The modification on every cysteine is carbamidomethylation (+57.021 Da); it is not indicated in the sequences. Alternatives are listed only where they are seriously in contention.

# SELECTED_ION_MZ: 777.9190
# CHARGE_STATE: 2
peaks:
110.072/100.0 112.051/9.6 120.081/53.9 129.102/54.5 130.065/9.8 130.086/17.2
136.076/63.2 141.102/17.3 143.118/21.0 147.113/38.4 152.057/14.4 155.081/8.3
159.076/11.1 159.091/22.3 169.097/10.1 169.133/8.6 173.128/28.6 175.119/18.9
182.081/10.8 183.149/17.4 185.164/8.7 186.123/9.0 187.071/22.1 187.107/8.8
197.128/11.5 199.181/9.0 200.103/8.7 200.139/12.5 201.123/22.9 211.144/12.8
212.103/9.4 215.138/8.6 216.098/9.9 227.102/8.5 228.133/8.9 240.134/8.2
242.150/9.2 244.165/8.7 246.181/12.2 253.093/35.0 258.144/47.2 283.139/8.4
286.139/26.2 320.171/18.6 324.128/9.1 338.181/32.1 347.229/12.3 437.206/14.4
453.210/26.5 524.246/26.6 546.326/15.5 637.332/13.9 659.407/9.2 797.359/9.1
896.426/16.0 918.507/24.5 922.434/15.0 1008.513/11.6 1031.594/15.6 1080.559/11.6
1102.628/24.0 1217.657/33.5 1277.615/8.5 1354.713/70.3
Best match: SLHDALCVLAQTVK
Estimated confidence: almost certain
Modifications: only the fixed ones | Share of listed intensity explained: 56% | Backbone bonds with an ion: 12 of 13 | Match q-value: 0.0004 | Protein match: T-complex protein 1 subunit beta (Cct2, P80314) | Residues: 389-402 | Species: Mus musculus | Neutral mass: 1553.823 Da | Order taken from the database: S1-L2
Ions assigned: y1 147.113 | y2 246.181 | y3 347.229 | y5 546.326 | y6 659.407 | y8 918.507 | y9 1031.594 | y10 1102.628 | y11 1217.657 | y12 1354.713 | b2 201.123 | b3 338.181 | b4 453.210 | b5 524.246 | b6 637.332 | b7 797.359 | b8 896.426 | b10 1080.559 | y1-18 129.102 | y1-17 130.086 | b3-18 320.171 | a2 173.128 | internal-DA-28 159.076 | internal-DA 187.071 | internal-AQ 200.103 | internal-HD 253.093 | internal-HDA 324.128 | immonium H 110.072

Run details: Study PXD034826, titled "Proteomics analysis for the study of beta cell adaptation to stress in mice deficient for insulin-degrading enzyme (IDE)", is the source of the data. The origin of the sample is Mus musculus. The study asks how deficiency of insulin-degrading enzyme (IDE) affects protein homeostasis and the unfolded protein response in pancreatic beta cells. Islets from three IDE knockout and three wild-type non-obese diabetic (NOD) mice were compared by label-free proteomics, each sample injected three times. Recorded for this sample: strain: NOD; material: pancreatic islets. The peptides result from digestion with trypsin. The instrument was timsTOF. The software merged each recognised isotope cluster into one peak at charge 1.